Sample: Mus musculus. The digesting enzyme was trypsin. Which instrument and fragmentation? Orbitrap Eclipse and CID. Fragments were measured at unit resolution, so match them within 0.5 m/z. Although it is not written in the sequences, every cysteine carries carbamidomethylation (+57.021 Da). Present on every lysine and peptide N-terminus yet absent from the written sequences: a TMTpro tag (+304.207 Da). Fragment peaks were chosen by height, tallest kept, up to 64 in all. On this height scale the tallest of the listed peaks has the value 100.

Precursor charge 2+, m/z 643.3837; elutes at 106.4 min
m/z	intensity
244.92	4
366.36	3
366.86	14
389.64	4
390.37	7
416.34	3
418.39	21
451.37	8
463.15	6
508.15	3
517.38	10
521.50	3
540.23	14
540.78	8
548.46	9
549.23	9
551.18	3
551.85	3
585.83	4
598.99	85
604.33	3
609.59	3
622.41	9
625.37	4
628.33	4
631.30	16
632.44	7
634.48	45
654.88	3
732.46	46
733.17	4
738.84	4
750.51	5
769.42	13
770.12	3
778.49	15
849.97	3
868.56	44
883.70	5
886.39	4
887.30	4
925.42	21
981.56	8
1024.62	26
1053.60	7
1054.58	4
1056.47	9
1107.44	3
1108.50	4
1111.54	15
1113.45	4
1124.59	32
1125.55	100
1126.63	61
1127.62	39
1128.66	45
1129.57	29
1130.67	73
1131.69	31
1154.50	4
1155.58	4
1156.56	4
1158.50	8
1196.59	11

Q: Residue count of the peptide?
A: It contains 8 residues.

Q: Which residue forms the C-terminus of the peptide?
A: R, arginine.

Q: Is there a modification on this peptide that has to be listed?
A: None.

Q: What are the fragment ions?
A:
508.15 y(4)
769.42 y(6)
868.56 y(7)
418.39 b(1)
517.38 b(2)
631.30 b(3)
778.49 b(4)
925.42 b(5)
1024.62 b(6)
1111.54 b(7)
390.37 a(1)
750.51 a(4)
634.48 precursor-H2O^2
632.44 b(3) isotope

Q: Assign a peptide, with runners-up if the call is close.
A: LVNFFVSR (confident)